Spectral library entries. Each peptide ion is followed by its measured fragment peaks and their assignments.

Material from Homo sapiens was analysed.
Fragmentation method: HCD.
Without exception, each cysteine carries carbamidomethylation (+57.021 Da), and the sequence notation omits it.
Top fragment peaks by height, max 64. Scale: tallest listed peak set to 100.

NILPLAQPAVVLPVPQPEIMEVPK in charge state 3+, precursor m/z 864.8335
183.149;12 = int. LP-28
186.076;8
197.129;11 = int. PV
198.124;9 = int. QP-28
200.140;70 = a2
204.087;13
211.145;16 = int. LP
226.119;58 = int. QP
228.135;79 = b2
244.166;19 = y2
268.166;12 = int. PAV
282.181;12 = int. PLA
340.188;7 = int. PEI
341.219;47 = b3
367.235;13 = int. PAVV
410.241;34 = int. PLAQ
424.257;6
452.215;6 = int. PQPE
459.775;9
471.755;8 = y8^2+
480.320;13 = int. PAVVL
509.309;15
523.327;7
565.302;8 = int. PQPEI
578.330;8 = int. PLAQPA
584.310;42 = y10^2+
600.271;11 = int. PEIME
603.321;6 = y5
608.379;7
622.396;13 = b6
677.400;22
679.416;7
696.342;6 = int. PQPEIM
699.341;22 = int. PEIMEV
716.403;6 = y6
750.452;26 = b7
776.468;39
787.425;7
787.756;12
790.486;11
820.093;9
820.410;7
820.755;6
825.381;15
857.801;7
889.552;42
890.575;18
918.542;12 = b9
924.451;36
942.499;85 = y8
965.752;7
1002.636;7
1017.610;20 = b10
1021.500;8
1044.586;8
1085.675;8
1116.682;21 = b11
1120.572;23
1167.612;90 = y10
1229.771;8 = b12
1363.735;100 = y12
1476.824;10 = y13
1575.896;7 = y14
1843.058;7 = y17
Confidence in the match: firm

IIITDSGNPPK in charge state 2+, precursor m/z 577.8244
101.071;5
102.055;5
110.072;26
120.081;13
129.102;38 = y1-18
130.086;11 = y1-17
136.076;6
142.068;20
147.113;21 = y1
165.015;4
183.113;4
187.090;37
187.144;8 = int. IT-28
199.180;100 = a2
200.139;10
209.104;6
215.139;8 = int. IT
223.090;3
227.175;60 = b2
228.134;8
244.165;16 = y2
257.161;4
258.145;6
278.098;10
296.162;3
306.094;24
312.083;8
314.146;16
323.207;4 = y3-18
337.160;3
340.078;4
340.260;3 = b3
341.218;76 = y3
367.198;4
408.200;4 = y8^2+
425.177;3
438.233;5 = y4-17
455.261;3 = y4
508.284;6
512.280;4 = y5
513.240;4
525.242;4
570.306;3
596.277;6
599.314;16 = y6
614.289;5
670.313;5
672.314;6
701.320;13
714.342;21 = y7
743.348;8
755.404;3
783.401;9
806.406;3
815.390;52 = y8
848.389;16
854.457;4
882.469;11
911.453;5 = y9-17
926.461;7
928.474;64 = y9
997.495;3
1010.525;6
1041.554;4 = y10
Confidence in the match: firm

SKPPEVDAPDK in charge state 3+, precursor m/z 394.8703
102.055;20 = Imm-E
110.071;11
126.055;4
129.102;100 = y1-18
130.086;19 = y1-17
141.102;9 = int. AP-28
147.113;34 = y1
156.102;3
159.076;11 = int. DA-28
169.097;6 = int. AP
180.100;4 = y3^2+
183.113;5
185.092;8 = int. PD-28
187.071;5 = int. DA
191.626;20
195.113;25 = int. PP
198.123;6 = b2-18
199.108;9 = b2-17
201.123;23
212.139;5
213.087;23 = int. PD
215.103;6 = int. VD
216.134;22 = b2
226.119;4
227.102;14 = int. PE
231.096;5
244.129;6 = y2-18
254.149;8
256.147;5
262.139;29 = y2
270.144;6 = b5^2+
278.149;5
284.124;5 = int. DAP
295.177;4 = b3-18
296.160;16 = b3-17
313.187;9 = b3
323.170;4
324.155;53 = int. PPE
326.168;3 = int. PEV
341.181;12 = y3-18
351.203;7
359.192;93 = y3
393.213;12 = b4-17
399.216;15
412.218;4 = y4-18
423.226;4 = int. PPEV
430.229;38 = y4
435.712;4 = y8^2+
436.215;4 = y8^2+ 13C
441.197;6 = int. PEVD
452.250;5 = int. KPPE
478.250;11
480.244;8
484.240;8 = y9^2+
522.255;21 = b5-17
527.245;4 = y5-18
528.237;3
538.250;18 = int. PPEVD
539.282;27 = b5
545.256;41 = y5
644.325;13 = y6
660.367;6
755.359;3 = y7-18
870.420;5 = y8
Confidence in the match: firm

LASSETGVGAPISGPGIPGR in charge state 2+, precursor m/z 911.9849
120.081;3
157.133;3 = a2
175.119;8 = y1
185.129;5 = b2
217.083;1 = int. SE
254.150;2 = b3-18
258.144;1 = int. TGV
272.160;4 = b3
286.103;4 = int. SSE-18
300.119;1
304.113;1 = int. SSE
312.166;7 = y3-17
323.170;1
329.193;82 = y3
339.130;1
341.182;4 = b4-18
357.141;5
375.151;3 = int. ASSE
387.154;2
412.220;2
442.276;2 = y4
456.209;3
458.185;1
470.225;5 = b5-18
488.236;2 = b5
499.295;1 = y5
543.244;3
561.252;1
571.270;3 = b6-18
594.363;4
596.349;14 = y6
610.288;2
614.279;3
622.353;6
628.294;4 = b7-18
646.303;4 = b7
653.373;15 = y7
671.302;3
689.310;1
697.355;1
699.361;1
709.358;3
717.377;3 = a8
727.360;5 = b8-18
740.404;22 = y8
745.375;4 = b8
750.415;4
784.379;5 = b9-18
802.394;3 = b9
837.418;3
853.484;4 = y9
855.421;7 = b10-18
873.433;5 = b10
932.526;3 = y10-18
950.541;100 = y10
1021.578;17 = y11
1078.600;99 = y12
1177.669;17 = y13
1234.691;31 = y14
1335.735;22 = y15
1337.764;3
1464.776;3 = y16
1536.704;4
1551.839;2
Confidence in the match: firm

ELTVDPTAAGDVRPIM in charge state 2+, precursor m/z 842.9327
120.081;6
129.102;4
136.076;3
171.113;5 = int. PT-28
173.128;11 = int. TV-28
175.119;5
181.097;5 = int. PT-18
183.149;4 = int. PI-28
197.128;9
199.107;6 = int. PT
200.139;8
201.123;10 = int. TV
211.144;4 = int. PI
215.139;25 = a2
224.102;3
225.123;9 = b2-18
228.134;4
243.134;17 = b2
298.176;4
308.161;12
316.150;25 = int. TVD
326.171;36 = b3-18
344.182;18 = b3
351.238;23
360.194;4 = y3
379.234;16
383.228;4
397.245;7
407.228;6
425.241;11 = b4-18
446.272;5
472.287;4
473.272;4
516.299;6 = y4
522.251;4
540.265;6 = b5-18
558.279;6 = b5
564.298;13 = y11^2+
615.364;41 = y5
617.367;3
728.388;4
729.368;6
768.400;4 = b15^2+
787.411;19 = y7
811.413;5
827.441;4
858.448;24 = y8
929.488;16 = y9
962.437;6
975.510;3
1030.536;11 = y10
1075.516;5
1109.574;5 = y11-18
1127.587;100 = y11
1146.553;8
1183.609;3
1192.625;4
1201.584;22
1242.615;35 = y12
1293.679;4
1341.688;8 = y13
1442.734;5 = y14
1457.754;4
1458.763;5
Confidence in the match: firm

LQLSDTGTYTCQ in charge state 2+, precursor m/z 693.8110
101.071;6 = Imm-Q
102.055;6
110.071;5
116.016;3
119.081;7
130.049;40 = y1-17
131.117;17
133.042;20 = Imm-C(cam)
136.075;26 = Imm-Y
147.076;76 = y1
225.122;11 = b2-17
227.048;5
234.089;5 = int. TC-28
242.149;66 = b2
247.107;5 = int. TY-18
262.084;40 = int. TC
265.117;2 = int. TY
272.069;6
273.053;7
289.095;30 = y2-18
290.079;16 = y2-17
307.105;100 = y2
355.233;19 = b3
390.142;5 = y3-18
391.125;4 = y3-17
399.185;2
407.137;5 = int. YTC-18
408.153;58 = y3
424.253;4 = b4-18
425.148;2 = int. YTC
442.264;9 = b4
444.169;5
531.756;7
539.281;3 = b5-18
553.204;7 = y4-18
557.255;2
557.290;13 = b5
571.215;38 = y4
589.221;4
653.824;6
658.340;13 = b6
672.264;8 = y5
675.800;4
684.806;29 = precursor-18^2+
711.275;4 = y6-18
715.358;6 = b7
729.284;19 = y6
798.397;18 = b8-18
801.431;2
816.405;20 = b8
821.363;7
830.331;19 = y7
892.422;4
945.356;6 = y8
961.457;13 = b9-18
979.468;16 = b9
1032.389;12 = y9
1044.490;6
1062.505;16 = b10-18
1080.522;12 = b10
1127.461;7 = y10-18
1145.466;2 = y10
1222.537;10 = b11-18
1240.545;12 = b11
Confidence in the match: firm